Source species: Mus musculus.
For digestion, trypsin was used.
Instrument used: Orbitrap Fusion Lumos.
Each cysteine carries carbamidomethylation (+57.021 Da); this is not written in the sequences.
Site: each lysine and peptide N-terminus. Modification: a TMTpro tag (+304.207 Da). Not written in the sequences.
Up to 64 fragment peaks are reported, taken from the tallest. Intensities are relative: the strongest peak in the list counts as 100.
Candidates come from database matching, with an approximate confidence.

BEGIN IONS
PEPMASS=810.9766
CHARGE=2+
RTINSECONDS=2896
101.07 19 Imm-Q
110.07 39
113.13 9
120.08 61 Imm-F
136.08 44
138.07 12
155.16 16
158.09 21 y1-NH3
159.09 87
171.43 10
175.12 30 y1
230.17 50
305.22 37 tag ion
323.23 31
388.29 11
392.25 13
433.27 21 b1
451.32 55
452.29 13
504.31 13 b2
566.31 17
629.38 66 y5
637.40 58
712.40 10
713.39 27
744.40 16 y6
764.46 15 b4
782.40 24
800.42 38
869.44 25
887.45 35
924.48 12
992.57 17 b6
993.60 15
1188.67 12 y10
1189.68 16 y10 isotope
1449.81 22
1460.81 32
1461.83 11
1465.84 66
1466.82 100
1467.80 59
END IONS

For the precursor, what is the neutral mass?
The expression (m/z − 1.00728) × 2 evaluates to 1619.939 Da.

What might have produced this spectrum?
QAFLLDVQNIR
Estimated confidence: 0.99